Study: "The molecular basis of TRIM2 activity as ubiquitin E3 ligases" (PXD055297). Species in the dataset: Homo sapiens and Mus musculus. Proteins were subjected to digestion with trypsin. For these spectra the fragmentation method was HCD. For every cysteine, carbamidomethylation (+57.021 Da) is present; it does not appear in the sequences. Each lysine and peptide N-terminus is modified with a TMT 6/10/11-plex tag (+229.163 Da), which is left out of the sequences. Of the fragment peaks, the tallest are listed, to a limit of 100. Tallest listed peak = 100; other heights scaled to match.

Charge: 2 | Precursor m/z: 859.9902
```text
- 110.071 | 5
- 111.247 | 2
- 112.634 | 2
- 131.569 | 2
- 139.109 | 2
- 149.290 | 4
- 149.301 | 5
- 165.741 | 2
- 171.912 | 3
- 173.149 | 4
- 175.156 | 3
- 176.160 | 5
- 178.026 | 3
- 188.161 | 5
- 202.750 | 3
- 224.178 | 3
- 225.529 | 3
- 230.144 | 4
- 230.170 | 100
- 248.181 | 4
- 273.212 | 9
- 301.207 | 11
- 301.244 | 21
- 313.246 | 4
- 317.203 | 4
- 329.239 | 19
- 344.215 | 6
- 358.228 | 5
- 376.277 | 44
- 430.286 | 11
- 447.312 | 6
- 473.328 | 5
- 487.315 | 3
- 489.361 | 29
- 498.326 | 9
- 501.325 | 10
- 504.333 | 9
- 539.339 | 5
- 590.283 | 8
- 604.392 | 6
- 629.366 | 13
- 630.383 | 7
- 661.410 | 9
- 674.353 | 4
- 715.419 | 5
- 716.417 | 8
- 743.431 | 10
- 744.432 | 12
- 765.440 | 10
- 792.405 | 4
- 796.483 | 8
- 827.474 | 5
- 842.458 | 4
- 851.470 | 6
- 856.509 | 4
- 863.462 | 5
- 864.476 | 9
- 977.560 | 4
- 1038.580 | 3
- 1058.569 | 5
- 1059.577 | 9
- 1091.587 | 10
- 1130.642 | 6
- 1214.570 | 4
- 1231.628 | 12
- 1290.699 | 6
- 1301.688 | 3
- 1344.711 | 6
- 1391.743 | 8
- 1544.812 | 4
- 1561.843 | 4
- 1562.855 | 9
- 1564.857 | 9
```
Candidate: VTAQNLSDGDIK (near certain, 99%)
PTMs: only the fixed ones; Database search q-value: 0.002
Peaks accounted for: 230.17 (whole tag), 376.28 (y(1)), 489.36 (y(2)), 301.24 (a(1)), 329.24 (b(1)), 430.29 (b(2)), 501.33 (b(3)), 743.43 (b(5)), 661.41 (y(4)), 851.47 (parent-NH3++), 604.39 (y(3)), 1058.57 (b(8)), 473.33 (a(3)), 863.46 (y(6)), 856.51 (b(6))